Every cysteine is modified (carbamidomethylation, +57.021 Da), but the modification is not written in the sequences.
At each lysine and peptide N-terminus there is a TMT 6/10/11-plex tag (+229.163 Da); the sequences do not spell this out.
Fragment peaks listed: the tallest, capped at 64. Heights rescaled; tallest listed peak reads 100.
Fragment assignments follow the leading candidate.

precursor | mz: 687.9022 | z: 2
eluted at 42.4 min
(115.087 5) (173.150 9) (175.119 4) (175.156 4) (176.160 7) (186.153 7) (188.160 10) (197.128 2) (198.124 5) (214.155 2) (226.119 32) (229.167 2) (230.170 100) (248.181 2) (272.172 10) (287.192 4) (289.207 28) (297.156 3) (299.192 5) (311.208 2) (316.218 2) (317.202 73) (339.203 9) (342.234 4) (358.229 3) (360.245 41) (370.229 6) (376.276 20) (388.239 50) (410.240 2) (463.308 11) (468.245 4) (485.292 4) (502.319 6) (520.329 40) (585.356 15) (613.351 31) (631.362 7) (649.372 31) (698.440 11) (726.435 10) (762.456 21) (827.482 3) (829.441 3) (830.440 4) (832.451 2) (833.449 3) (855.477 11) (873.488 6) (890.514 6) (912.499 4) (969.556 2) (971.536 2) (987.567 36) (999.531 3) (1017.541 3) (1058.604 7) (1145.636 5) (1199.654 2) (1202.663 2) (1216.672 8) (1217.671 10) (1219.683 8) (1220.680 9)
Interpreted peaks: y1 = 376.28, y2 = 463.31, y3 = 520.33, y4 = 649.37, y5 = 762.46, y6 = 890.51, y7 = 987.57, y8 = 1058.60, b1 = 317.20, b2 = 388.24, b3 = 485.29, b4 = 613.35, b5 = 726.44, b6 = 855.48, b7 = 912.50, b8 = 999.53, y3-18 = 502.32, y4-18 = 631.36, y6-17 = 873.49, y7-18 = 969.56, b2-18 = 370.23, a1 = 289.21, a2 = 360.25, a4 = 585.36, a5 = 698.44, a6 = 827.48, a8 = 971.54, internal PQ-28 = 198.12, internal PQ = 226.12, internal APQ = 297.16, internal PQI = 339.20, internal APQI = 410.24, internal PQIE = 468.25, intact tag = 230.17
Peptide candidates: {"SAPQIEGSK": "secure"}
Mods: only the fixed ones
Monoisotopic mass: 1373.7920 Da
Precursor error: -1.6 ppm
Explained intensity: 82%
Cleavages seen: 8 of 8
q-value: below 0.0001
Source protein: WAS/WASL-interacting protein family member 3 (Wipf3, P0C7L0)
Position in protein: 80-88

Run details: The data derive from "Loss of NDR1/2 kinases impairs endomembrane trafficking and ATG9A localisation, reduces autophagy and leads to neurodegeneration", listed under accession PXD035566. Taxonomy: Mus musculus. The peptides come from proteins digested with trypsin. MS/MS on Orbitrap Eclipse, fragmentation by HCD.